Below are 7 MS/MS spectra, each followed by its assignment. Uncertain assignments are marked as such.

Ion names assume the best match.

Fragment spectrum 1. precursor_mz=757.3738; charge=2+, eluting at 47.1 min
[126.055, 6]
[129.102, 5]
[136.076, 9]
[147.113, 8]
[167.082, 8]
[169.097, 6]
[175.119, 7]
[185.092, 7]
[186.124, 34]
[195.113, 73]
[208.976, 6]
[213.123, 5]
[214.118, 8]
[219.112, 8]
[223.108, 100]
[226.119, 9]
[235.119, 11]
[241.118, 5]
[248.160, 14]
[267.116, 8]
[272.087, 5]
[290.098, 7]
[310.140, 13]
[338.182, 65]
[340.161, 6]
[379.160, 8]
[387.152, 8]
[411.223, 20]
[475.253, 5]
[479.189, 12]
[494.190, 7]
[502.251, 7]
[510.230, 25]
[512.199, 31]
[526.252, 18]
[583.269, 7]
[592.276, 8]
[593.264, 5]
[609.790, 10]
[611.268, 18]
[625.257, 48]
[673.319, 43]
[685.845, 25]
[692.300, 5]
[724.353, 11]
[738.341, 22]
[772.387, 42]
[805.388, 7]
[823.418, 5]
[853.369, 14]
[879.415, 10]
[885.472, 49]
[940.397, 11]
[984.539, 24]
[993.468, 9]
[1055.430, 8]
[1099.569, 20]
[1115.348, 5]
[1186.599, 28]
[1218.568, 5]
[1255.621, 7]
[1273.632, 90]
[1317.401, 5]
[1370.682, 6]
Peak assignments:
  147.113 y1
  248.160 y2
  411.223 y3
  526.252 y4
  673.319 y5
  772.387 y6
  885.472 y7
  984.539 y8
  1099.569 y9
  1186.599 y10
  1273.632 y11
  1370.682 y12
  685.845 y12^2
  241.118 b2
  129.102 y1-H2O
  1255.621 y11-H2O
  223.108 b2-H2O
  310.140 b3-H2O
  512.199 b5-H2O
  611.268 b6-H2O
  724.353 b7-H2O
  823.418 b8-H2O
  213.123 a2
  167.082 int(PS-H2O)
  185.092 int(PS)
  272.087 int(SSD-H2O)
  290.098 int(SSD)
  387.152 int(PSSD)
  475.253 int(LVFD)
  136.076 imm(Y)
Possible peptides: {"(ac)-TPSSDVLVFDYTK": "secure, 99%"}
Precursor mass error: -1.2 ppm | Matched intensity: 57%

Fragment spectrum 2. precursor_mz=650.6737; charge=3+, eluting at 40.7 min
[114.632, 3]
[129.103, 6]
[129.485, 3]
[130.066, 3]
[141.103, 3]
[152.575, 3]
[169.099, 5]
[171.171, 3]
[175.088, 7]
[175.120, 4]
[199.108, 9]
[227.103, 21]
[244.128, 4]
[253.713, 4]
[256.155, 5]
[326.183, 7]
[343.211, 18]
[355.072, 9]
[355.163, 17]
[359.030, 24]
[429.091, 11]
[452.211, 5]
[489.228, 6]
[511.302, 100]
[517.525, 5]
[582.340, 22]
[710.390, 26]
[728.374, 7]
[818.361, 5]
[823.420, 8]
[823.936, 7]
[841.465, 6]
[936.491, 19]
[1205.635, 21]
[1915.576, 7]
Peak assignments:
  175.120 y1
  343.211 y3
  511.302 y5
  256.155 y5^2
  582.340 y6
  936.491 y9
  1205.635 y12
  326.183 y3-NH3
  141.103 int(AP-CO)
  169.099 int(AP)
  199.108 int(PT)
  227.103 int(PE)
  355.163 int(PEQ)
Possible peptides: {"(ac)-M(ox)LWQKPTAPEQAPAPAR": "probable, 90%"}
Precursor mass error: +8.4 ppm | Matched intensity: 61%

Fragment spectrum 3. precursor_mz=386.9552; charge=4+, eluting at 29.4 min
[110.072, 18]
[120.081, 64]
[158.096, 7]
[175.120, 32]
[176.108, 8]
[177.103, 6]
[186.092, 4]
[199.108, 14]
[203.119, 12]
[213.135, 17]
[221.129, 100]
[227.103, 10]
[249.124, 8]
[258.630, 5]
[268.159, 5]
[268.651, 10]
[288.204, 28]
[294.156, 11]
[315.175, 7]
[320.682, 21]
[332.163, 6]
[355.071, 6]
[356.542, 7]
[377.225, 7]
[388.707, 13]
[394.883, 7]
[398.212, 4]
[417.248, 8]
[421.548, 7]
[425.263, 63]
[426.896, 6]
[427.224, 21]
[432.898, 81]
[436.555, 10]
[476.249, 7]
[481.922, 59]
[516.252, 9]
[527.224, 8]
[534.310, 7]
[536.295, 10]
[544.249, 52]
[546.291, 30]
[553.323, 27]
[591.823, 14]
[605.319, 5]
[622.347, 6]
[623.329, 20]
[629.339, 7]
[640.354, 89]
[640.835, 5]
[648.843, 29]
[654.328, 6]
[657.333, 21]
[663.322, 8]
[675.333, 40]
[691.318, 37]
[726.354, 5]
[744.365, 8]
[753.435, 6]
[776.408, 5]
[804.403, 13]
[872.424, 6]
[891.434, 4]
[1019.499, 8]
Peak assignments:
  175.120 y1
  288.204 y2
  425.263 y3
  213.135 y3^2
  553.323 y4
  640.354 y5
  320.682 y5^2
  753.435 y6
  377.225 y6^2
  534.310 y9^2
  356.542 y9^3
  591.823 y10^2
  394.883 y10^3
  648.843 y11^2
  432.898 y11^3
  481.922 y12^3
  249.124 b2
  536.295 y4-NH3
  268.651 y4-NH3^2
  622.347 y5-H2O
  623.329 y5-NH3
  221.129 a2
  110.072 imm(H)
  120.081 imm(F)
Possible peptides: {"TFNDRSAISQHLR": "secure, 99%"}
Precursor mass error: +4.0 ppm | Matched intensity: 62%

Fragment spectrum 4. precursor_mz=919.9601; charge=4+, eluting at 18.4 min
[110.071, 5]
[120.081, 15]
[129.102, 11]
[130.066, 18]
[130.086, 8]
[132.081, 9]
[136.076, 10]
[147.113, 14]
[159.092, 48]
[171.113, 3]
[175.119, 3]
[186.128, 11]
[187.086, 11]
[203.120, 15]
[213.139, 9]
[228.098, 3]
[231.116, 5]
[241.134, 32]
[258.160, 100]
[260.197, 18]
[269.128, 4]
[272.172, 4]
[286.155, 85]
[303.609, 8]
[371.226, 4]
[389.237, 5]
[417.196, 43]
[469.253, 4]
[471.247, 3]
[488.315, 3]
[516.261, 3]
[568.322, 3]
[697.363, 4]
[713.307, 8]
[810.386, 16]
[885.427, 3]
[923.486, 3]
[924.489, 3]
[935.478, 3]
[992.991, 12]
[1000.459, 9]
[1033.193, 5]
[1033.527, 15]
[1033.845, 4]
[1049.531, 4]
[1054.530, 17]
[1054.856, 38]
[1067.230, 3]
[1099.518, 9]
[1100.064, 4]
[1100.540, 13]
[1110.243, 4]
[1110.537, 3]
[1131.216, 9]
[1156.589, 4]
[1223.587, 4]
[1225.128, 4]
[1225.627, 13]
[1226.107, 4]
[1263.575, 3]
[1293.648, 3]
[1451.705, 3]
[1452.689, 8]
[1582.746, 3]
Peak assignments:
  147.113 y1
  260.197 y2
  389.237 y3
  488.315 y4
  935.478 y8
  992.991 y16^2
  1049.531 y17^2
  1100.064 y18^2
  1156.589 y19^2
  1225.128 y20^2
  1293.648 y21^2
  1054.530 y26^3
  1131.216 y28^3
  286.155 b2
  417.196 b3
  516.261 b4
  129.102 y1-H2O
  130.086 y1-NH3
  371.226 y3-H2O
  258.160 a2
  203.120 int(VM-CO)
  231.116 int(VM)
  713.307 int(PM(ox)MSLH)
  110.071 imm(H)
  120.081 imm(F)
  136.076 imm(Y)
  159.092 imm(W)
  1054.856 y26^3 isotope
Possible peptides: {"WVMVPM(ox)MSLHHLTIPYFRDEELSC(cam)TVVELK": "uncertain, 45%", "WVMVPMM(ox)SLHHLTIPYFRDEELSC(cam)TVVELK": "uncertain, 45%"}
The fragments leave the site open.

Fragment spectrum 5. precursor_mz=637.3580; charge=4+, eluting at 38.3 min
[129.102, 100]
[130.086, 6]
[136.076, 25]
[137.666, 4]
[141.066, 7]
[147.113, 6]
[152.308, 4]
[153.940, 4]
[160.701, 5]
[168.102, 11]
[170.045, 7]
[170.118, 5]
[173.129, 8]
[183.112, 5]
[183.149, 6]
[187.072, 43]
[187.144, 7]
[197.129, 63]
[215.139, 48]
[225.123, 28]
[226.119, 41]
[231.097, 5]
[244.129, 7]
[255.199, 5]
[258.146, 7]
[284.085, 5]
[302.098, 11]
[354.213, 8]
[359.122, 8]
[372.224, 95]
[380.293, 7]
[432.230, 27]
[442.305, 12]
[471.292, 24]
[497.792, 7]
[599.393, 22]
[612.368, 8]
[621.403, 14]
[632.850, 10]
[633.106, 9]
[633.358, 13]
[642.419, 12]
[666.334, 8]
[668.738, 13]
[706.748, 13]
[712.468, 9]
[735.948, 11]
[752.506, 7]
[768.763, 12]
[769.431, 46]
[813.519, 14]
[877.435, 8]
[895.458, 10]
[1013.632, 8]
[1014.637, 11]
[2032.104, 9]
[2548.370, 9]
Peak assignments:
  147.113 y1
  372.224 y3
  471.292 y4
  599.393 y5
  712.468 y6
  813.519 y7
  1013.632 y9
  735.948 y13^2
  706.748 y19^3
  768.763 y21^3
  129.102 y1-H2O
  130.086 y1-NH3
  258.146 y2-NH3
  354.213 y3-H2O
  225.123 b2-H2O
  895.458 b9-H2O
  215.139 a2
  632.850 prec-H2O^4
  633.106 prec-NH3^4
  284.085 int(GED-H2O)
  302.098 int(GED)
  359.122 int(GEDG)
  442.305 int(VTIK)
  136.076 imm(Y)
  633.358 prec-NH3^4 isotope
Possible peptides: {"ELGEDGLKAYTEVKTVTIKVPQK": "probable, 90%"}
Precursor mass error: +1.0 ppm | Matched intensity: 55%

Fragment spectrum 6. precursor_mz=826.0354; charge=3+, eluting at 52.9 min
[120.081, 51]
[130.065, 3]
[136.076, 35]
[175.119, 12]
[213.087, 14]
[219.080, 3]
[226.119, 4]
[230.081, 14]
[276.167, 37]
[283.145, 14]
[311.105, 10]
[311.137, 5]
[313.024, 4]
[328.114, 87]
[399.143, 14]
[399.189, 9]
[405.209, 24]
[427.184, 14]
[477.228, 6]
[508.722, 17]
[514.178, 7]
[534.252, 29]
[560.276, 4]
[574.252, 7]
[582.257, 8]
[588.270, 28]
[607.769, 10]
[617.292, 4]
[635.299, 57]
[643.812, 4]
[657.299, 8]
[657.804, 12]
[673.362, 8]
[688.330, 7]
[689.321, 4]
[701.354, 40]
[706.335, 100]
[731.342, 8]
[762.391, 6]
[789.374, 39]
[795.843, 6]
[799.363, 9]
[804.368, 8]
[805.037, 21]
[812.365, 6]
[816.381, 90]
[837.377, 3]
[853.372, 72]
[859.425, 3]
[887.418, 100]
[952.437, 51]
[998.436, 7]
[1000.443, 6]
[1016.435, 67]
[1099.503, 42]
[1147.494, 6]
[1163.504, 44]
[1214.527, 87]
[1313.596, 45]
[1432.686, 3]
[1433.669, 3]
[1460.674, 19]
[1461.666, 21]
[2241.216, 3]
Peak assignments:
  175.119 y1
  276.167 y2
  405.209 y3
  534.252 y4
  635.299 y5
  706.335 y6
  853.372 y7
  1016.435 y8
  508.722 y8^2
  1163.504 y9
  582.257 y9^2
  588.270 b4
  701.354 b5
  816.381 b6
  887.418 b7
  1099.503 b9
  1214.527 b10
  607.769 b10^2
  1313.596 b11
  657.299 b11^2
  1460.674 b12
  812.365 b13^2
  617.292 y5-H2O
  688.330 y6-H2O
  789.374 y7-CH4SO
  952.437 y8-CH4SO
  799.363 b6-NH3
  560.276 a4
  673.362 a5
  859.425 a7
  213.087 int(PD)
  219.080 int(M(ox)A)
  283.145 int(FY-CO)
  311.105 int(YM(ox))
  311.137 int(FY)
  328.114 int(PDD)
  427.184 int(PDDV)
  574.252 int(PDDVF)
  120.081 imm(F)
  136.076 imm(Y)
  657.804 b11^2 isotope
  1461.666 b12 isotope
Possible peptides: {"RMNWIDAPDDVFYM(ox)ATEETR": "secure, 99%"}
Precursor mass error: +0.4 ppm | Matched intensity: 90%

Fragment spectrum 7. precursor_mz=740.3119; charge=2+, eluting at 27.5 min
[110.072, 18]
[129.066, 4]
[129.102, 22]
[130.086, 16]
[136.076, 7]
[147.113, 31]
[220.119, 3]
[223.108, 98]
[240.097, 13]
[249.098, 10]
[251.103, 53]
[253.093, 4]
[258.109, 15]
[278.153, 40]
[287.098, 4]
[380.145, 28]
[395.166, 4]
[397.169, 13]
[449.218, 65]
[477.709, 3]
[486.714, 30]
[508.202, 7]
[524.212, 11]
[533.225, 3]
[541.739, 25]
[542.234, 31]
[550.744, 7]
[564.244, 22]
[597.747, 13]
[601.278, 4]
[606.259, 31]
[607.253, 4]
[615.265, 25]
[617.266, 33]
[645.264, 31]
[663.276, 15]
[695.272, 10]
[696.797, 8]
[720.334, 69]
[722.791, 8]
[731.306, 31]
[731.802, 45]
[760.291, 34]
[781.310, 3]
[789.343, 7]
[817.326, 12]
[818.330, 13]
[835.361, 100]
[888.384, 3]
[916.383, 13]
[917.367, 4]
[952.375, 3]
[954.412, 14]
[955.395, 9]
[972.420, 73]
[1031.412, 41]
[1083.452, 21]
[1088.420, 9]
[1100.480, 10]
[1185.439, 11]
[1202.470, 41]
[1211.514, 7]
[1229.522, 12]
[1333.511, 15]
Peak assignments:
  147.113 y1
  278.153 y2
  449.218 y4
  564.244 y5
  720.334 y7
  835.361 y8
  972.420 y9
  486.714 y9^2
  1100.480 y10
  550.744 y10^2
  1229.522 y11
  615.265 y11^2
  696.797 y12^2
  251.103 b2
  380.145 b3
  508.202 b4
  645.264 b5
  760.291 b6
  916.383 b8
  1031.412 b9
  1088.420 b10
  1202.470 b11
  1333.511 b12
  129.102 y1-H2O
  130.086 y1-NH3
  818.330 y8-NH3
  954.412 y9-H2O
  955.395 y9-NH3
  477.709 y9-H2O^2
  1083.452 y10-NH3
  541.739 y10-H2O^2
  542.234 y10-NH3^2
  1211.514 y11-H2O
  606.259 y11-H2O^2
  1185.439 b11-NH3
  223.108 a2
  617.266 a5
  888.384 a8
  731.306 prec-H2O^2
  731.802 prec-NH3^2
  240.097 int(EQ-H2O)
  253.093 int(HN(deam))
  258.109 int(EQ)
  287.098 int(DGN)
  395.166 int(EQH)
  110.072 imm(H)
  136.076 imm(Y)
Possible peptides: {"SYEQHN(deam)GVDGNMK": "secure, 99%"}
Precursor mass error: -0.2 ppm | Matched intensity: 91%

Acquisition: The sample was sourced from Homo sapiens. Proteins were proteolysed with trypsin. Method used for fragmentation: HCD.